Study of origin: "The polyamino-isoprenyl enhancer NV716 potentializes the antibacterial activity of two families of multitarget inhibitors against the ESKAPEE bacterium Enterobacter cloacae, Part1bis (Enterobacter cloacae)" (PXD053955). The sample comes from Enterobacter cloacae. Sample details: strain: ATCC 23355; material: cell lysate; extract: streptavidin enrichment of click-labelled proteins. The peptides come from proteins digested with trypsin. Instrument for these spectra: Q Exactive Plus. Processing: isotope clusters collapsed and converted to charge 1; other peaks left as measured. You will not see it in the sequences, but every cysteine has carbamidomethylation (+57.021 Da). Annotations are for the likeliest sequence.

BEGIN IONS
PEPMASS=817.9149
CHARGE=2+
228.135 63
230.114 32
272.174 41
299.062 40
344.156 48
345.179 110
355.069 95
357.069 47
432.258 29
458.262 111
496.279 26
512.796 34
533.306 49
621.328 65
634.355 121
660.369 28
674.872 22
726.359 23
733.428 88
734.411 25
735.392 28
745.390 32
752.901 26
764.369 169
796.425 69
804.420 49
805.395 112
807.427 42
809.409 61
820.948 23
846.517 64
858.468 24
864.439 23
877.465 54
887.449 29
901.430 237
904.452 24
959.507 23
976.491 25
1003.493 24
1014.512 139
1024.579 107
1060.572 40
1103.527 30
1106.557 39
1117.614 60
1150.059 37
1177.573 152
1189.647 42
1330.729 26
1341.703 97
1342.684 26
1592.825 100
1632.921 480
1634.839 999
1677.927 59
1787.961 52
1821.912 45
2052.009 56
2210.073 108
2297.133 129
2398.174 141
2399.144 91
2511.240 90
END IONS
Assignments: y2 272.174; y7 764.369; y8 901.430; y9 1014.512; y10 1177.573; y13++ 752.901; b3 345.179; b4 458.262; b5 621.328; b6 734.411; prec-NH3++ 809.409; prec 1634.839
Proposed peptide: (carb)-STLLYLHGFNSSPR
Confidence: probable
Alternative assignments: none close
Mods: carbamylation on the N-terminus | Molecular formula: C73H111N21O22 | Error: -3.7 ppm | Share of listed intensity explained: 40% | Bond coverage: 7 of 13 | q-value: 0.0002